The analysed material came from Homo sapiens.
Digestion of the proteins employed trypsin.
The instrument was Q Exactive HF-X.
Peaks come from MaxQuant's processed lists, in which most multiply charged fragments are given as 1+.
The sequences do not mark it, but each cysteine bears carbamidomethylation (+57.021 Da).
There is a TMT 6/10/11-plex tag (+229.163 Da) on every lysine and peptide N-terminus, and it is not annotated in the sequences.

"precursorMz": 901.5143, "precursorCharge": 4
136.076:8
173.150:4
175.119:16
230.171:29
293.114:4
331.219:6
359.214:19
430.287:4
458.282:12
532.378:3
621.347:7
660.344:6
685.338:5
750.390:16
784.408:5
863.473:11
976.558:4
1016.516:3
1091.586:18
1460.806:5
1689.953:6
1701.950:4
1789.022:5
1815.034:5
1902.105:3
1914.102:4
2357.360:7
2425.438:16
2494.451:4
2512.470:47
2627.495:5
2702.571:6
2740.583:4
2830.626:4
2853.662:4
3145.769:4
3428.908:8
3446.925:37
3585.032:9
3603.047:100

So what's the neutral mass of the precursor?
Neutral mass = 4 × (m/z − 1.00728) = 3602.028 Da.

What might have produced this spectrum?
EVYELLDSPGKVLLQSKDQITAGNAAR
Confidence: secure, 99%

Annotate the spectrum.
3603.047 parent+, 2512.470 y20+, 230.171 cleaved tag, 359.214 b1+, 1091.586 b7+, 175.119 y1+, 2425.438 y19+, 750.390 b4+, 458.282 b2+, 863.473 b5+, 136.076 imm. Y, 3428.908 b26+, 621.347 b3+, 331.219 a1+, 2702.571 b18+, 660.344 y7+, 1689.953 b11+, 2627.495 y21+, 1460.806 y12+, 1789.022 b12+, 1815.034 y15+, 2853.662 y23+, 2830.626 b19+, 1914.102 y16+, 1701.950 y14+, 976.558 b6+, 3145.769 y25+, 430.287 a2+, 2740.583 y22+, 2494.451 y20-H2O+, 293.114 internal-YE, 1016.516 y10+, 1902.105 b13+

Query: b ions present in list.
b1, b2, b3, b4, b5, b6, b7, b11, b12, b13, b18, b19 and b26.

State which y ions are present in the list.
y1, y7, y10, y12, y14, y15, y16, y19, y20, y21, y22, y23 and y25.

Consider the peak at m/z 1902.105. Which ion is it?
For m/z 1902.105, the assignment is b13+: the first 13 residues (EVYELLDSPGKVL), charge 1+.

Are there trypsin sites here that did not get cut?
Missed after K11 and K17; count 2.